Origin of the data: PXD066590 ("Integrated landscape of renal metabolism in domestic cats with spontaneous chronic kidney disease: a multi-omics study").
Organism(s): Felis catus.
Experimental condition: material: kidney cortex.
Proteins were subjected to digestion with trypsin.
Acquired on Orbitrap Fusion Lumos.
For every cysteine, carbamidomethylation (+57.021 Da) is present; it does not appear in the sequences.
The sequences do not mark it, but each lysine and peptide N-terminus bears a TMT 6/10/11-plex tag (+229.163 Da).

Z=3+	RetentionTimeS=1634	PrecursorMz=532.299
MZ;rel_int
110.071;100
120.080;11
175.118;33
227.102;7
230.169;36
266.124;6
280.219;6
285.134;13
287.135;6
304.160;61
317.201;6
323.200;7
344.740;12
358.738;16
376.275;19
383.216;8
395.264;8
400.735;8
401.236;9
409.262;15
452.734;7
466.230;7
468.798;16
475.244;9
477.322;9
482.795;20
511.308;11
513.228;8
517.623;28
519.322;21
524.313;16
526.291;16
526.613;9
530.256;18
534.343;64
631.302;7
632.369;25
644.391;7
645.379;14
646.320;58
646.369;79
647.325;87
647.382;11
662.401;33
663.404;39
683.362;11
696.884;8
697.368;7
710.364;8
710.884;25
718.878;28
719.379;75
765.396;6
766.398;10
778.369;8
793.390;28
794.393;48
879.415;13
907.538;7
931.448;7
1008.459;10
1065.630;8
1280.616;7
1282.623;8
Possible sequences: {"KETFTPEER": "99%"}
PTMs: only the fixed ones
Elemental formula: C65[13C]8H117N15[15N]2O22
Calculated monoisotopic mass: 1593.8768 Da
Matched intensity: 31%
Bond coverage: 7 of 8
Protein match: 2-oxoadipate dehydrogenase complex component E1 (DHTKD1, A0ABI7Y358)
Residues: 156-164
Species: Felis catus
Precursor neutral mass: 1593.875 Da
Fragment annotation:
ion	m/z
y1	175.118
y2	304.160
y4	530.256
y5	631.302
y6	778.369
y7	879.415
y8	1008.459
b2^2	358.738
b3^2	409.262
b4^2	482.795
b5	1065.630
b7^2	646.369
b8^2	710.884
y2-NH3	287.135
y4-NH3	513.228
b5-H2O^2	524.313
p-H2O^3	526.291
immonium F	120.080
intact tag	230.169
Likely interfering peptide: SVDDFHQGTK (3+), giving y1 376.275, y2 477.322, y3 534.343, b4 646.320, y4 662.401, b5 793.390